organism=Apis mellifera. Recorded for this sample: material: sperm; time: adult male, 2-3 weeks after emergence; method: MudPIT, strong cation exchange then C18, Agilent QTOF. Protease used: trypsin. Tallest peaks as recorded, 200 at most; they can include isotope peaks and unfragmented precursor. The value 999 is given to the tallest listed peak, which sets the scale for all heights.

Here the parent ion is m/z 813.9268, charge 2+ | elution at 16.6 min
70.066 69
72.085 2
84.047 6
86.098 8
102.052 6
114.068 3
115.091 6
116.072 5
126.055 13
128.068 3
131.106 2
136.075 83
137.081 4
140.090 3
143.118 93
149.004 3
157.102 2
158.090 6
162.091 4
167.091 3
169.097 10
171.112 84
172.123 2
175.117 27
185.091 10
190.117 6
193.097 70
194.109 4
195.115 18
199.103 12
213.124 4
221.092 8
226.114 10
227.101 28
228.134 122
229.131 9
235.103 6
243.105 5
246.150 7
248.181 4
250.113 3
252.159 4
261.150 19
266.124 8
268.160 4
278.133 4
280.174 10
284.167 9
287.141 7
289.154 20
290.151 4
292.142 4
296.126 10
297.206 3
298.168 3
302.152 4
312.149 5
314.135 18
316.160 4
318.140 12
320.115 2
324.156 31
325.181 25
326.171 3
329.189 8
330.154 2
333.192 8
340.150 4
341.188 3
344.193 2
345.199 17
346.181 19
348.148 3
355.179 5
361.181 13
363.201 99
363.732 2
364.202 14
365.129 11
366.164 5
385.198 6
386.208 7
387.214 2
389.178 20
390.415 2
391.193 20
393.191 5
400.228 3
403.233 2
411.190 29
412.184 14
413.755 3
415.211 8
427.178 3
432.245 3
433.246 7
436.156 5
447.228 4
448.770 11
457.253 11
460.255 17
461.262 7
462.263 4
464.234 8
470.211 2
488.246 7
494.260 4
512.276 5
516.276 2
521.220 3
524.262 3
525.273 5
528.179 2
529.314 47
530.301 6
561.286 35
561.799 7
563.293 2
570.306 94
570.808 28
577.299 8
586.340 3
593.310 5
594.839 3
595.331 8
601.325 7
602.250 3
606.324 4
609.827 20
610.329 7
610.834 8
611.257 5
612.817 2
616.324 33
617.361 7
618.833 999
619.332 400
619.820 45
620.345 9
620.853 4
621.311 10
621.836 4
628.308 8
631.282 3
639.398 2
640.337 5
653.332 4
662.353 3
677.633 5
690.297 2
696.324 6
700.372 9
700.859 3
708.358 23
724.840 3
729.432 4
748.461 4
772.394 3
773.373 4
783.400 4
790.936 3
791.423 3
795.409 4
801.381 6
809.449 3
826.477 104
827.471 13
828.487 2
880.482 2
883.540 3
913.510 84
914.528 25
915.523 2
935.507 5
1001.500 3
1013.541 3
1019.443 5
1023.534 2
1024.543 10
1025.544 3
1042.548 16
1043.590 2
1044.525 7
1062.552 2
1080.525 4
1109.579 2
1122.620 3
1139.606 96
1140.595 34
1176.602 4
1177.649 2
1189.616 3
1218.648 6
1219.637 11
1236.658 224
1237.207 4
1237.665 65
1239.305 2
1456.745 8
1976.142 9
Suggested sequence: AVGYPPESPLSPVSAR
Conf.: 0.99
Also possible: -
Modified residues: none
Chemical formula: C73H115N19O23
Monoisotopic mass: 1625.8413 Da
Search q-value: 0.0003
Species: Apis mellifera
Residues whose order the peaks leave open: A1-V2, L10-S11, P12-V13, S14-A15
Identified fragments: 618.833 y12^2, 619.332 y12^2+i, 1236.658 y12, 228.134 b3, 826.477 y8, 363.201 a4, 1139.606 y11, 570.306 y11^2, 143.118 a2, 171.112 b2, 913.510 y9, 136.075 Y immonium, 193.097 internal GY-28, 70.066 P immonium, 1237.665 y12+i, 529.314 y5, 1140.595 y11+i, 324.156 internal PPE, 411.190 internal PPES, 570.808 y11^2+i, 227.101 internal PE, 175.117 y1, 914.528 y9+i, 391.193 b4, 609.827 y12-18^2, 314.135 internal PES, 195.115 internal PP, 460.255 a5, 1042.548 y10, 364.202 a4+i, 827.471 y8+i, 199.103 internal PE-28, 318.140 internal GYP, 1219.637 y12-17, 457.253 y9^2, 185.091 internal SP, 296.126 internal PES-18, 1024.543 y10-18, 700.372 y13^2, 229.131 y2-17, 86.098 L/I immonium, 610.834 y12-18^2+2i, 1456.745 y14, 333.192 y3, 221.092 internal GY, 461.262 a5+i, 610.329 y12-18^2+i, 561.799 y11-17^2, 488.246 b5, 158.090 y1-17, 1218.648 y12-18, 696.324 b7-18, 801.381 b8, 512.276 y5-17, 729.432 y7, 462.263 a5+2i, 316.160 y3-17, 773.373 a8, 137.081 Y immonium+i, 1080.525 b11-18, 809.449 y8-17, 1025.544 y10-18+i, 828.487 y8+2i, 915.523 y9+2i